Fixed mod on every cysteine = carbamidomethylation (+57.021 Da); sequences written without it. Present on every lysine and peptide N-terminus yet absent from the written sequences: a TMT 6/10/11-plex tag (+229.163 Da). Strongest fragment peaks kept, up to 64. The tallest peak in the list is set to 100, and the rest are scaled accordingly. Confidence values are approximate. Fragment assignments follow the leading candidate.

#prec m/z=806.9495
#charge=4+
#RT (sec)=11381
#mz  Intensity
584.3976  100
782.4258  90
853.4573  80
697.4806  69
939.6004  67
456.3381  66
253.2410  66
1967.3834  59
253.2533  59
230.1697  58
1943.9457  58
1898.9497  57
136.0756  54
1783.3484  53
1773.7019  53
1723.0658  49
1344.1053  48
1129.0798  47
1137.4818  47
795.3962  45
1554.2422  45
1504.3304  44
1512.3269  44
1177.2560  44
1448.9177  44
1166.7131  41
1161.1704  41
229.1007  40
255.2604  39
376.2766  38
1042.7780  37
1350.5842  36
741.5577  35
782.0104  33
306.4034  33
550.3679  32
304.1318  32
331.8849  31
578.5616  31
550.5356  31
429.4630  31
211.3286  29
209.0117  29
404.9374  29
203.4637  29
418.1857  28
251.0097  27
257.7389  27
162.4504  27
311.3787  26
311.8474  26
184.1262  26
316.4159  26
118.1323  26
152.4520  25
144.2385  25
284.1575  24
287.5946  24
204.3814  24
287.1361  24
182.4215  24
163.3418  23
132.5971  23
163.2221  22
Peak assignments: 376.2766 = y1 +K, 782.4258 = y4 +YEN, 853.4573 = y5 +A, 456.3381 = b2 +LI, 584.3976 = b3 +Q, 697.4806 = b4 +I, 939.6004 = b6 +LE, 287.1361 = internal-TQG, 136.0756 = Y immonium, 230.1697 = intact tag
Assignment: LIQILETQPMVVTQGYTNIAYENK
How sure: high
Modified residues: only the fixed ones
Elemental formula: C140[13C]8H240N32[15N]2O43S
Calculated mass: 3223.7568 Da
Precursor mass error: +3.7 ppm
Share of listed intensity explained: 25%
Bond coverage: 7 of 23
Protein's organism: Mytilus galloprovincialis
Order taken from the database: L1-I2, L5-E6, T7-I19, Y21-N23

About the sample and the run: The sample originates from Mytilus galloprovincialis. The sample: material: oocytes; multiplexed conditions: seawater control, DMSO 1.5 M, ethylene glycol 1.5 M, each cryoprotectant with flash freezing or monitored slow freezing; fraction: 7. The digest was prepared with trypsin. The mass spectrometer used for acquisition was LTQ Orbitrap Elite.